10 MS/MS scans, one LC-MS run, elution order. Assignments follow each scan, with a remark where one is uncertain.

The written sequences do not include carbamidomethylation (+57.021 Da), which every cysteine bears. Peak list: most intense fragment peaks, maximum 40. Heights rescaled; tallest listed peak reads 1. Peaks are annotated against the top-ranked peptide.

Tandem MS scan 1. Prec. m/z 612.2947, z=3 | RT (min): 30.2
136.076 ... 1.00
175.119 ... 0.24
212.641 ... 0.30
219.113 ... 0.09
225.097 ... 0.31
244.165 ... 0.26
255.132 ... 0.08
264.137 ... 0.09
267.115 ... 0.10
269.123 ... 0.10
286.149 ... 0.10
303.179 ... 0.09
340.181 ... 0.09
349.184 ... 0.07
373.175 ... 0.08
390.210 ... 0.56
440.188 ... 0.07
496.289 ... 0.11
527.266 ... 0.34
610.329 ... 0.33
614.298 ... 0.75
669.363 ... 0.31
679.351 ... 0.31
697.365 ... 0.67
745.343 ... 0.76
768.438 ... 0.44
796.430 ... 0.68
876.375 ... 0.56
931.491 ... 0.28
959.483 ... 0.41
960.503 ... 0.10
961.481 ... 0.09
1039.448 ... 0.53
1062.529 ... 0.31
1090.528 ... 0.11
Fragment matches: none made
Sequences that fit: unassigned

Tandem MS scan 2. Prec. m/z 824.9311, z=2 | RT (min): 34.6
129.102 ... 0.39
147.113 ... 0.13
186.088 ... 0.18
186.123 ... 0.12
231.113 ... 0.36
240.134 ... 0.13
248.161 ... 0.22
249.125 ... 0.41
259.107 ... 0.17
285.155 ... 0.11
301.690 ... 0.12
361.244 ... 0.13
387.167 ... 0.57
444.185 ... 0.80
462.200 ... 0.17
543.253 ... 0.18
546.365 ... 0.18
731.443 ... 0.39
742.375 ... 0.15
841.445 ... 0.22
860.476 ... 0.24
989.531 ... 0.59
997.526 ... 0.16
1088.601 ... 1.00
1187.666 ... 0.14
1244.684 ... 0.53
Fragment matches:
y1	147.113
y2	248.161
y5	546.365
y7	731.443
y9	989.531
y10	1088.601
y11	1187.666
y12	1244.684
b4	462.200
y1-H2O	129.102
b2-H2O	259.107
b3-H2O	387.167
b4-H2O	444.185
b5-H2O	543.253
a2	249.125
int QG	186.088
int QGV	285.155
Sequences that fit:
- EFQGVVEEGQGK(me)VTK (confidence 0.70)
- another sequence or form (confidence 0.30)

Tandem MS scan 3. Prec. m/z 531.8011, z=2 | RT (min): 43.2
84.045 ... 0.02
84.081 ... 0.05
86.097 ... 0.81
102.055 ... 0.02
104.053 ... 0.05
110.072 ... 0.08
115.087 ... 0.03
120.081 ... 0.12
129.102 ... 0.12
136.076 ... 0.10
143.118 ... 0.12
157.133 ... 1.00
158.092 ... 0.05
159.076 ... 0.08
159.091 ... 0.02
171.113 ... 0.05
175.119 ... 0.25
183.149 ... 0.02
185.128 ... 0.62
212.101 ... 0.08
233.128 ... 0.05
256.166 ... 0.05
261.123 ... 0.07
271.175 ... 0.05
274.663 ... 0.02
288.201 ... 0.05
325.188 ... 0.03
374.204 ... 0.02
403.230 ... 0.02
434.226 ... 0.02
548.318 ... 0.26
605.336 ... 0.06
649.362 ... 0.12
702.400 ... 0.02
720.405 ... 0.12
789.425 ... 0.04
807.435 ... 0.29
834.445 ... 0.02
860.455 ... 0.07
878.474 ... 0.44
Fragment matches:
y1	175.119
y2	288.201
y4	548.318
y5	649.362
y5++	325.188
y6	720.405
y7	807.435
y8	878.474
b2	185.128
b3	256.166
y1-NH3	158.092
y2-NH3	271.175
y6-H2O	702.400
y7-H2O	789.425
y8-H2O	860.455
a2	157.133
int AS	159.076
int P(ox)F-CO	233.128
int P(ox)F	261.123
L/I immonium	86.097
F immonium	120.081
Sequences that fit:
- ALASATP(ox)FLR (confidence 0.75)
- another sequence or form (confidence 0.25)

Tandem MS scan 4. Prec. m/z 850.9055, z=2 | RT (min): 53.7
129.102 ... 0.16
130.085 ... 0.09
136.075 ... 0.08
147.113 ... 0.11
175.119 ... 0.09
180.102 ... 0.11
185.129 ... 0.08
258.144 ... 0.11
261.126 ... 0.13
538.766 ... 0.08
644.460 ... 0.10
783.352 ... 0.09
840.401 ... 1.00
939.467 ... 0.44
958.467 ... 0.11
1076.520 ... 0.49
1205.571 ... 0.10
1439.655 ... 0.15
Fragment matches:
y1	175.119
y7	840.401
y8	939.467
y9	1076.520
y9++	538.766
y10	1205.571
y12	1439.655
b2	261.126
int GSI	258.144
Sequences that fit:
- IM(ox)SFEHVGSITFCR via the M+1 peak (confidence 0.90)
Intensity explained: 74%
Bonds covered: 6 of 13
Residues whose order the peaks leave open: I1-M2, S3-F4, G8-C13

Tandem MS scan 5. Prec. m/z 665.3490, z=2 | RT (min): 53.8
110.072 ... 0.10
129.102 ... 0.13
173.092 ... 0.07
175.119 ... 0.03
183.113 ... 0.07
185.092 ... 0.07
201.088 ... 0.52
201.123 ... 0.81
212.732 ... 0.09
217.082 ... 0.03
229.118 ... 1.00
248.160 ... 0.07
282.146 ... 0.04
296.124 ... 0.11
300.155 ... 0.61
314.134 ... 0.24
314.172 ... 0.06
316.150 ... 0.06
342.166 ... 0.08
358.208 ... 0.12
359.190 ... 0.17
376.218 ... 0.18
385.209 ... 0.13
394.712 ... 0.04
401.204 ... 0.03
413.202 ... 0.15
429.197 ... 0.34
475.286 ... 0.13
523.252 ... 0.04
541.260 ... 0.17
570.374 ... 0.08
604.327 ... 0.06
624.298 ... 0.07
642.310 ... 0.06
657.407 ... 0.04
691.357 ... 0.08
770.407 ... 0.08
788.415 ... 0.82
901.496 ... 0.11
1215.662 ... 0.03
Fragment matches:
y2	248.160
y3	376.218
y4	475.286
y5	604.327
y7	788.415
y7++	394.712
y8	901.496
b2	229.118
b3	300.155
b4	429.197
y1-H2O	129.102
y3-H2O	358.208
y3-NH3	359.190
y7-H2O	770.407
b3-H2O	282.146
a2	201.123
a4	401.204
int AE-CO	173.092
int P(ox)A	185.092
int AE	201.088
int P(ox)AE-H2O	296.124
int P(ox)AE	314.134
int LAE	314.172
int P(ox)AEV	413.202
int P(ox)AEVQ	541.260
int P(ox)AEVQT	642.310
Sequences that fit:
- DLAEIP(ox)AEVQTK (confidence 0.55)
- another sequence or form (confidence 0.45)

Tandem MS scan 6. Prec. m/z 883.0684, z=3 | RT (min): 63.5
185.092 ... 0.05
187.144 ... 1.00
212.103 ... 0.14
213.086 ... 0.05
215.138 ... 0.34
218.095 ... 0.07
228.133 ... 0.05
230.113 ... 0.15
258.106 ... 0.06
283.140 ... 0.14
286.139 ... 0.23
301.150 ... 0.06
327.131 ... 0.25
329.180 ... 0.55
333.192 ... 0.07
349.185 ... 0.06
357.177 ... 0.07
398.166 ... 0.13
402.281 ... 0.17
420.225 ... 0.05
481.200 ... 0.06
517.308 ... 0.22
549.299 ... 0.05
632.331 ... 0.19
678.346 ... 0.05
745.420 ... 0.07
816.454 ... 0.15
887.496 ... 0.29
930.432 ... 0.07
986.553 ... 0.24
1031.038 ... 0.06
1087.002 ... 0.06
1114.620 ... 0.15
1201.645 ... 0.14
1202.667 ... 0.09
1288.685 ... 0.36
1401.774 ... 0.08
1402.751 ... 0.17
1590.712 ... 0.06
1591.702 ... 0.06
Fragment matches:
y2	333.192
y3	420.225
y7	930.432
y12	1590.712
b2	215.138
b3	329.180
a2	187.144
int PND	327.131
int PNDA	398.166
y12 M+1	1591.702
Sequences that fit:
- TINMPNDATVEDCKQSYM(ox)LSWK (confidence 0.25)
- TINMPNDATVEDCKQSYMLSW(ox)K (confidence 0.10)
- another sequence or form (confidence 0.65)
Same sequence; the site is what is uncertain.

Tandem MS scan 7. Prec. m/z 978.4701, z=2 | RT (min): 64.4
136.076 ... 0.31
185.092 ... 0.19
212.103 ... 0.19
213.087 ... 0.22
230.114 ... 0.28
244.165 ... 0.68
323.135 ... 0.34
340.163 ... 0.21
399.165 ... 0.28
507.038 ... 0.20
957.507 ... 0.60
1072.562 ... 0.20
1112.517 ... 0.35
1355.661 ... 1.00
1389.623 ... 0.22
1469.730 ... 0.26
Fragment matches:
y2	244.165
y8	957.507
y9	1072.562
y11	1355.661
y12	1469.730
b2	230.114
b2-H2O	212.103
b2-NH3	213.087
b3-H2O	340.163
int PWD	399.165
Sequences that fit:
- QTQENPWDAFLTQH(ox)PK (confidence 0.35)
- another sequence or form (confidence 0.65)

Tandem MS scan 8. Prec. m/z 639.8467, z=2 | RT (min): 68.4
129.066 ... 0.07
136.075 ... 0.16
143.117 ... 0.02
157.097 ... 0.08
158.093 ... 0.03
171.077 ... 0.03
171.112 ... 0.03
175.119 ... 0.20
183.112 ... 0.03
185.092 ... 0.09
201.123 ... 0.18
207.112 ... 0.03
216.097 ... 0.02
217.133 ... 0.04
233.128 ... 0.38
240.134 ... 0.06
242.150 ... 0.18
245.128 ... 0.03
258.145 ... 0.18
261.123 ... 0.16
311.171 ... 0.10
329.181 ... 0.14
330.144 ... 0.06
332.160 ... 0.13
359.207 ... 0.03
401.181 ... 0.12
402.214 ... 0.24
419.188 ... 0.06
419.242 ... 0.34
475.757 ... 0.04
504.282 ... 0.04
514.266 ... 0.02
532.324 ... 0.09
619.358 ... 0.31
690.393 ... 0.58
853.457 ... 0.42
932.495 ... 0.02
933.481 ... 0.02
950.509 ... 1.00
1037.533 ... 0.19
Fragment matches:
y1	175.119
y3	419.242
y4	532.324
y5	619.358
y6	690.393
y7	853.457
y8	950.509
y8++	475.757
y9	1037.533
b2	129.066
b3	242.150
b4	329.181
y1-NH3	158.093
y3-NH3	402.214
y8-H2O	932.495
y8-NH3	933.481
b4-H2O	311.171
int GL-CO	143.117
int SP-CO	157.097
int GL	171.112
int LS-H2O	183.112
int SP	185.092
int LS	201.123
int PF-CO	217.133
int PY-CO	233.128
int GLS-H2O	240.134
int PF	245.128
int GLS	258.145
int PY	261.123
int PYA	332.160
Y immonium	136.075
Sequences that fit:
- AGLSPYASIPFR (confidence 0.99)
Intensity explained: 93%
Bonds covered: 9 of 11
Residues whose order the peaks leave open: A1-G2, P10-F11

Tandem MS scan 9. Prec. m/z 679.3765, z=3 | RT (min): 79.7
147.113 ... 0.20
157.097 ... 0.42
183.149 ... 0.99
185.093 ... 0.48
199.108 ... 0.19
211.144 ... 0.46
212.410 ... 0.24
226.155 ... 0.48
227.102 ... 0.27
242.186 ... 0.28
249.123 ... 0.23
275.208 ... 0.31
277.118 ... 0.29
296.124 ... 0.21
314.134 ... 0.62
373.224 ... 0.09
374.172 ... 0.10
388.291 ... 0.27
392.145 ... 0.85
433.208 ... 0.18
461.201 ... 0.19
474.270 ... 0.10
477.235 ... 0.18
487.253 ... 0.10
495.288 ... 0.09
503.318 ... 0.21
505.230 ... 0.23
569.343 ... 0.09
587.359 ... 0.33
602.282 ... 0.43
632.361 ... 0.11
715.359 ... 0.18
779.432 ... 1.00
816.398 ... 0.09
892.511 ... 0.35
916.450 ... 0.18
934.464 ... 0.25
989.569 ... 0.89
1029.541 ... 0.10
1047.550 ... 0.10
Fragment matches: none made
Sequences that fit: no reliable match

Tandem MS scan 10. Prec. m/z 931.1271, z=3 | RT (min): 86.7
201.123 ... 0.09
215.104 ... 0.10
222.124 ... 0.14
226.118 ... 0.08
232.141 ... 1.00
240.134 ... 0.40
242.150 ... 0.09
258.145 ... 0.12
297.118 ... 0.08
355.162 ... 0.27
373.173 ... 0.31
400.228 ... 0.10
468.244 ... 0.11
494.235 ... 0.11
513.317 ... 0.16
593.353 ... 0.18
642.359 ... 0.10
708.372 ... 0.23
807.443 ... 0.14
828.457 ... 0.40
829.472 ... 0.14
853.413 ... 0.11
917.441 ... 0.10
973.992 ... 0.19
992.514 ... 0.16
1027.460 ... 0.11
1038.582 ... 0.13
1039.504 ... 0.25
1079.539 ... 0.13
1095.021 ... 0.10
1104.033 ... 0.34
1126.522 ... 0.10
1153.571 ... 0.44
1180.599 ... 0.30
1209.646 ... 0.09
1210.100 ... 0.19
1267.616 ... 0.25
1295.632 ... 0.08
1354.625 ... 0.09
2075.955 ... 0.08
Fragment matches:
y2	232.141
y4	494.235
y6	708.372
y7	807.443
y8++	468.244
y9	992.514
y10	1079.539
y11	1180.599
y16++	853.413
y17++	917.441
y18++	973.992
y19++	1039.504
y20++	1104.033
y21++	1153.571
y22++	1210.100
y23++	1267.616
b2	258.145
b3	373.173
y20-H2O++	1095.021
b2-H2O	240.134
b3-H2O	355.162
int VT	201.123
int LQ	242.150
Sequences that fit:
- EKDIVEMLQLAGFDTSGQVTLFDGR + a sodium ion in place of a proton (+21.982 Da) (site open) (confidence 0.90)

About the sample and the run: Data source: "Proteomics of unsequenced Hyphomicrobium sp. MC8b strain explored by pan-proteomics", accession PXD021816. Biological source: Hyphomicrobium sp. MC8b. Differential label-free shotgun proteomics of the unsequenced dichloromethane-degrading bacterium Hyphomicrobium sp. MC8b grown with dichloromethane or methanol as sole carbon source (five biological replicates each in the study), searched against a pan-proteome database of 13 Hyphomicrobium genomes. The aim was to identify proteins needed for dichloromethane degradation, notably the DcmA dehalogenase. Sample conditions: strain: MC8b; material: cells; medium: mineral minimal medium; time: exponential phase; genome: PRJEB40967. Peptides were produced with trypsin as the protease. Tandem mass spectra were obtained on Q Exactive HF.